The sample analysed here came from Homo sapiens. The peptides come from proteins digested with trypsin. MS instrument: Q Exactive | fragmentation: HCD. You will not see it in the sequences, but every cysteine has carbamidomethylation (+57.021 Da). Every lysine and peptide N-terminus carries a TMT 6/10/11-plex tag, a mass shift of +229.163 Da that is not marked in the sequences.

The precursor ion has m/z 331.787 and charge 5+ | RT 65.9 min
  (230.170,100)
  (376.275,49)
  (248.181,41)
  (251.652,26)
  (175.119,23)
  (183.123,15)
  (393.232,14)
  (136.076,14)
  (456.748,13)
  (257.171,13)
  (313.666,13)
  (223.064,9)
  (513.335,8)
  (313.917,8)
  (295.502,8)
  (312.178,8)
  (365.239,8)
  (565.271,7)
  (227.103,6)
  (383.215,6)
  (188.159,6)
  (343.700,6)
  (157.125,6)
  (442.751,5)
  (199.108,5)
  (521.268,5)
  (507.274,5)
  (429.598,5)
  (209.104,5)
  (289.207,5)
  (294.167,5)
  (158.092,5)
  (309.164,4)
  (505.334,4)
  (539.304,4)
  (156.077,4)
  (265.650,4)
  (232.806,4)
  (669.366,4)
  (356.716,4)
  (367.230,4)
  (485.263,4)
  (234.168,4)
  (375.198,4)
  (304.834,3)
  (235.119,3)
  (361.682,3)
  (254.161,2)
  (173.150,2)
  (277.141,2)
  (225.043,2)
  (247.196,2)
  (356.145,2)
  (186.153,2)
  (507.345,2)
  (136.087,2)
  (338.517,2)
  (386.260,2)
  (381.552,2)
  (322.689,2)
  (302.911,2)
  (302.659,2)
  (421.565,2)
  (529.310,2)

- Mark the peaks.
  y1 +K at 376.275 | y2 +H at 513.335 | y2^2 at 257.171 | y6^2 at 485.263 | y8^3 +HR at 421.565 | b1 +Y at 393.232 | b2^2 +H at 265.650 | b3^2 +R at 343.700 | b5^2 +PE at 456.748 | b5^3 at 304.834 | b6^2 +E at 521.268 | b3-NH3 at 669.366 | a1 at 365.239 | internal PEE at 356.145 | immonium Y at 136.076 | whole tag at 230.170

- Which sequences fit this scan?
  YHRPEETHK [99%]

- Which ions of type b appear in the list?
  b1, b2, b3, b5 and b6.